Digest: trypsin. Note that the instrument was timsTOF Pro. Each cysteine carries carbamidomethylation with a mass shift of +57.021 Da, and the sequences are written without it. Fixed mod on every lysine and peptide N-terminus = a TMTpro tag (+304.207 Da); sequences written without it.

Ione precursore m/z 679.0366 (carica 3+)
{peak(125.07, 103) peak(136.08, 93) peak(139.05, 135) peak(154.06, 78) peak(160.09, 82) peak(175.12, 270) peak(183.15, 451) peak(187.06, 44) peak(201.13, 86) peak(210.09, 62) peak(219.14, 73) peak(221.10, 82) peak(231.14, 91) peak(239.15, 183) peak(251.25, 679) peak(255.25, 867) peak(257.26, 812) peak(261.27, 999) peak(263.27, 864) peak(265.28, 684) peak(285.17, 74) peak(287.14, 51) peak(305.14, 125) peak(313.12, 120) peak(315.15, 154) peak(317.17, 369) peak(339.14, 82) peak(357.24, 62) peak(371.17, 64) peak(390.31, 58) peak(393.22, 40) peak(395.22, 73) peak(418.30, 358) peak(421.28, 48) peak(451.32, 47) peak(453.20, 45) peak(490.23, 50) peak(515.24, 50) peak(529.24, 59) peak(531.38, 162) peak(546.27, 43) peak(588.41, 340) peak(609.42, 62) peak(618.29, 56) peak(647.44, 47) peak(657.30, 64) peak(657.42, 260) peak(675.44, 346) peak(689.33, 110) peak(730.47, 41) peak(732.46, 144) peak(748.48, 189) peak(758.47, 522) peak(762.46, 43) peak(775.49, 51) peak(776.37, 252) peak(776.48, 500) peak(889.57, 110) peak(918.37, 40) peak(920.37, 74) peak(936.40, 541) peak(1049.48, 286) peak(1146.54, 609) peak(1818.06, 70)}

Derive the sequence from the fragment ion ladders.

Precursor: m/z 679.0366; charge: 3+; neutral mass: 2034.088 Da.

The y series goes from the C-terminus, and its starting value is water plus a proton (19.018):
y1 175.12: +156.10 = R
y3 490.23: +315.11 = possibly E + W
y4 618.29: +128.06 = Q
y5 689.33: +71.04 = A
y6 776.37: +87.04 = S
y7 936.40: +160.03 = C(+57.02)
y8 1049.48: +113.08 = L/I
y9 1146.54: +97.06 = P
From: last y ion; to: whole peptide (MH+); difference: 888.56 = a gap, not read here

b series, reading in from the N-terminus, initial value a proton (1.007):
b1 418.30: +417.29 = L/I with the terminal +304.21
b2 531.38: +113.08 = L/I
b3 588.41: +57.03 = G
b4 675.44: +87.03 = S
b5 776.48: +101.04 = T
b6 889.57: +113.09 = L/I

Together the steps give LLGSTLPLCSAQ{315.11}R, with each open stretch written as its mass. Any L could be I.

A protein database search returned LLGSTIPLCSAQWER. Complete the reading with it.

The gap of 315.11 is WE, calculated 315.122.
The peptide's calculated mass is 2034.089 Da.

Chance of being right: 99%
Peak identities:
y(1) +R 175.12
y(3) +WE 490.23
y(4) +Q 618.29
y(5) +A 689.33
y(6) +S 776.37
y(7) +C 936.40
y(8) +L 1049.48
y(9) +P 1146.54
b(1) +L 418.30
b(2) +L 531.38
b(3) +G 588.41
b(4) +S 675.44
b(5) +T 776.48
b(6) +I 889.57
y(7)-H2O 918.37
b(4)-H2O 657.42
b(5)-H2O 758.47
a(1) 390.31
a(4) 647.44
a(5) 748.48
internal PLC 371.17
internal PLCSA 529.24
internal PLCSAQ 657.30